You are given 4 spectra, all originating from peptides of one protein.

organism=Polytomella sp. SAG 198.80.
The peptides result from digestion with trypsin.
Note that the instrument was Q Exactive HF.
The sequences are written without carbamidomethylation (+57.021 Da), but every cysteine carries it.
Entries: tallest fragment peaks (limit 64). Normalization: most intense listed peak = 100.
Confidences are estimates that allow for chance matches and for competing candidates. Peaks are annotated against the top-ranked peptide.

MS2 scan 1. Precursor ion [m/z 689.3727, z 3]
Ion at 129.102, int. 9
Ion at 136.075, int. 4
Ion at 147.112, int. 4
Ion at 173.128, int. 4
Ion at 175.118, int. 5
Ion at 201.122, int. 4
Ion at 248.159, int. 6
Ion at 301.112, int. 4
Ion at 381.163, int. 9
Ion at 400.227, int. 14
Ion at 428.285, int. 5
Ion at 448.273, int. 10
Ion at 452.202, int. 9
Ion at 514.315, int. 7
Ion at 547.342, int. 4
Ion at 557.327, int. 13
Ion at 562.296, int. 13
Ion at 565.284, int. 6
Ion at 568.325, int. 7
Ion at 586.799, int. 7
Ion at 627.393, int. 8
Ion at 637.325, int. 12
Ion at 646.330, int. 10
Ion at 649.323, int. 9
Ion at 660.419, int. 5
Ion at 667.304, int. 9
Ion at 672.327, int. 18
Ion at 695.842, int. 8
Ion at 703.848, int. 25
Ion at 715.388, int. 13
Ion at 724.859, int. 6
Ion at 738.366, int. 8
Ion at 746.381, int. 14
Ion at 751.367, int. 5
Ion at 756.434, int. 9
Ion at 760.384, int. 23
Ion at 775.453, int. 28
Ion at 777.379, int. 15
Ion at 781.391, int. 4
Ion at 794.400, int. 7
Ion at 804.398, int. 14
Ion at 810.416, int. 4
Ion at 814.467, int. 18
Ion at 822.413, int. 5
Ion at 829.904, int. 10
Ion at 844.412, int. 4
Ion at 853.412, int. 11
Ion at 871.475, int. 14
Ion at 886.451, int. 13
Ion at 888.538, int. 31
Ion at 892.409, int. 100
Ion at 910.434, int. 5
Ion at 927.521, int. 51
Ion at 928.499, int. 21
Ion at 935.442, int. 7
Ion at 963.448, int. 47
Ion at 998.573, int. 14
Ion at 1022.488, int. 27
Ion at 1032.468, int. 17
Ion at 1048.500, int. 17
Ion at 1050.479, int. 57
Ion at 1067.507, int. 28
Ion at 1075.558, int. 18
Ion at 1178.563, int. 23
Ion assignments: 147.112 [y1], 248.159 [y2], 448.273 [y4], 547.342 [y5], 660.419 [y6], 775.453 [y7], 888.538 [y8], 562.296 [b4], 649.323 [b5], 777.379 [b6], 892.409 [b7], 963.448 [b8], 1050.479 [b9], 1178.563 [b10], 646.330 [b11^2], 703.848 [b12^2], 760.384 [b13^2], 129.102 [y1-H2O], 1032.468 [b9-H2O], 637.325 [b11-H2O^2], 1022.488 [a9], 173.128 [int(SL-CO)], 201.122 [int(SL)], 136.075 [immonium Y]
Interpretation: IRYESQDASKLDLVSLTK
Match confidence: firm
Alternative assignments: none found
Probably co-isolated: GWHAIVSAPELAK [z=2] - 381.163 [b3], 452.202 [b4], 557.327 [y5], 565.284 [b5], 814.467 [y8]

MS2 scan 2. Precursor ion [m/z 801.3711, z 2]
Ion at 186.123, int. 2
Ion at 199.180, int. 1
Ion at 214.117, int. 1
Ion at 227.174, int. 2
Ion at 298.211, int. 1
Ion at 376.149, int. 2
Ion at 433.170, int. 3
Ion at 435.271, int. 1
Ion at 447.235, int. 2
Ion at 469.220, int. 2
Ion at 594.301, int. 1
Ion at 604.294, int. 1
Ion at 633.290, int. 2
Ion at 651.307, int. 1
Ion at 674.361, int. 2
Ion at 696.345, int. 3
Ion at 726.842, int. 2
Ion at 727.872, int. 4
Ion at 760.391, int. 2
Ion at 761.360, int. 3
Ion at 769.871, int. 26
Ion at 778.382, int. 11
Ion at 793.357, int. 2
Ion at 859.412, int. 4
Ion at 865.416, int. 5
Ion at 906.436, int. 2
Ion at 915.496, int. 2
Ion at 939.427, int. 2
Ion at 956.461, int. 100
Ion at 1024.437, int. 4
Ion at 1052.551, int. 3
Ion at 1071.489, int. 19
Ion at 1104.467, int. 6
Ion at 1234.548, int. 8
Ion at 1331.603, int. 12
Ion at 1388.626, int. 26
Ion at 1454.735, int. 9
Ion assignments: 469.220 [y3], 696.345 [y5], 859.412 [y6], 956.461 [y7], 1071.489 [y8], 1234.548 [y9], 1331.603 [y10], 1388.626 [y11], 214.117 [b2], 939.427 [y7-NH3], 186.123 [a2], 376.149 [int(PYD)], 433.170 [int(GPYD)], 651.307 [int(PYNLY)]
Interpretation: NVGPYDPYNLYMR
Match confidence: firm
Alternative assignments: none found

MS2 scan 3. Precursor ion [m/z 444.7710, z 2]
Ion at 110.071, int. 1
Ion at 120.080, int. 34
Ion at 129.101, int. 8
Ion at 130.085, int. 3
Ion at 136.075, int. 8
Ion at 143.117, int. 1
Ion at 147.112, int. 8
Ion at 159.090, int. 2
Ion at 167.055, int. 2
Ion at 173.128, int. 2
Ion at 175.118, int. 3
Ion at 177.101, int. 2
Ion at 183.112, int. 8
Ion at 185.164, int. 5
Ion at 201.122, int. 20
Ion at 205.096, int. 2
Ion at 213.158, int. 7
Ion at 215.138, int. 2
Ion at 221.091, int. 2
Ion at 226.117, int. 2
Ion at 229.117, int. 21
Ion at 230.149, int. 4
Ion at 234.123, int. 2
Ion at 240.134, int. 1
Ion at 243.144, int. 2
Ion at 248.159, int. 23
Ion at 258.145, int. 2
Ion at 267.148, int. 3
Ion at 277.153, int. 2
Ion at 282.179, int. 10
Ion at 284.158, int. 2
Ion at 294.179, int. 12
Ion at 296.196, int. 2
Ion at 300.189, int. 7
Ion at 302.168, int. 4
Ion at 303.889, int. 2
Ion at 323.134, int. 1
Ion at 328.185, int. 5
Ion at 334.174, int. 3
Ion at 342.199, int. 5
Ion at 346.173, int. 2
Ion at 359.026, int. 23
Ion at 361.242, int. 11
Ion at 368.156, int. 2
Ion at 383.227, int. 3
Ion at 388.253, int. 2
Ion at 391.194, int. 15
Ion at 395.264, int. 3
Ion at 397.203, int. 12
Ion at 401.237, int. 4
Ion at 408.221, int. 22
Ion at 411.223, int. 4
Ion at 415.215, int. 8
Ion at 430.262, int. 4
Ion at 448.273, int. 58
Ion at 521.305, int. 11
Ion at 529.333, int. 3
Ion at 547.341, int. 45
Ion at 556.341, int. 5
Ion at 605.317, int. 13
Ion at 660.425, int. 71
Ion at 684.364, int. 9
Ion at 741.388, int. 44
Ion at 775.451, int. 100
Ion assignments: 147.112 [y1], 248.159 [y2], 361.242 [y3], 448.273 [y4], 547.341 [y5], 660.425 [y6], 775.451 [y7], 229.117 [b2], 342.199 [b3], 129.101 [y1-H2O], 130.085 [y1-NH3], 230.149 [y2-H2O], 430.262 [y4-H2O], 529.333 [y5-H2O], 201.122 [a2], 185.164 [int(LV-CO)], 213.158 [int(LV)], 215.138 [int(LT)], 282.179 [int(LVS-H2O)], 284.158 [int(SLT-H2O)], 300.189 [int(LVS)], 302.168 [int(SLT)], 328.185 [int(DLV)], 401.237 [int(VSLT)], 415.215 [int(DLVS)]
Interpretation: LDLVSLTK
Match confidence: firm
Alternative assignments: none found
Probably co-isolated: FGYINFK [z=2] - 205.096 [b2], 294.179 [y2], 368.156 [b3], 408.221 [y3], 521.305 [y4], 684.364 [y5], 741.388 [y6]

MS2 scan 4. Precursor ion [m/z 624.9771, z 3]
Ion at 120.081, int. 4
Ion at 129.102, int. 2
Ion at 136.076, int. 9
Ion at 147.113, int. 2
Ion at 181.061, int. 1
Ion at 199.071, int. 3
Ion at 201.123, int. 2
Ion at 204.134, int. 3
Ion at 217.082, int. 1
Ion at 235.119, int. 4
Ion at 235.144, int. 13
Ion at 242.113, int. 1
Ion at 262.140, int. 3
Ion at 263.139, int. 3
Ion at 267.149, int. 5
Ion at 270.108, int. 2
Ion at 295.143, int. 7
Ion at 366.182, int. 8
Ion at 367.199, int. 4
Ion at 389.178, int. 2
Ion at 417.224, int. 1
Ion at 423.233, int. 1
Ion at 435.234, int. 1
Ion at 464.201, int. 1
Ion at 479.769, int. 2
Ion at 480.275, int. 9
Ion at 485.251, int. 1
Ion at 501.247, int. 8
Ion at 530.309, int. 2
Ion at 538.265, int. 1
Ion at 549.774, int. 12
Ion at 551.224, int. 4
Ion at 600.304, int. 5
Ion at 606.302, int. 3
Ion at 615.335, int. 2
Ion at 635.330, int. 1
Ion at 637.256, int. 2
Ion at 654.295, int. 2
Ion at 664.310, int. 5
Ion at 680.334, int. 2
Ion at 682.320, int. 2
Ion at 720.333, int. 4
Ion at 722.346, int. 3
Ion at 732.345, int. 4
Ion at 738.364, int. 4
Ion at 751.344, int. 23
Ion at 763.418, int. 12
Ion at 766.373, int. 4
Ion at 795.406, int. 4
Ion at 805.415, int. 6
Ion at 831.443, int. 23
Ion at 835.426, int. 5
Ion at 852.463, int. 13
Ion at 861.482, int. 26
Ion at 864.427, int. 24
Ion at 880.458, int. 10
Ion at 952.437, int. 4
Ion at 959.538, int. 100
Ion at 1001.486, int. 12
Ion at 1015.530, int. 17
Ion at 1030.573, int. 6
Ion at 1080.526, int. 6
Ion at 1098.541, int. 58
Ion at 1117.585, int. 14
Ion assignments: 147.113 [y1], 262.140 [y2], 464.201 [y4], 551.224 [y5], 664.310 [y6], 751.344 [y7], 864.427 [y8], 1001.486 [y9], 501.247 [y9^2], 1098.541 [y10], 549.774 [y10^2], 263.139 [b2], 129.102 [y1-H2O], 1080.526 [y10-H2O], 235.144 [a2], 366.182 [int(FFA)], 435.234 [int(PHIS)], 120.081 [immonium F], 136.076 [immonium Y]
Interpretation: YVFFAFPHISISSDDK
Match confidence: firm
Alternative assignments: none found

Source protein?
Limiting CO2-inducible protein B/C beta carbonyic anhydrase domain-containing protein (PPAR00522_LOCUS7207, A0A7S0YBD0, Polytomella parva).

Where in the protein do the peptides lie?
NVGPYDPYNLYMR (49-61), YVFFAFPHISISSDDK (156-171), IRYESQDASKLDLVSLTK (239-256), LDLVSLTK (249-256).

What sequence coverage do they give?
Covered: 47 of 455 residues = 10%.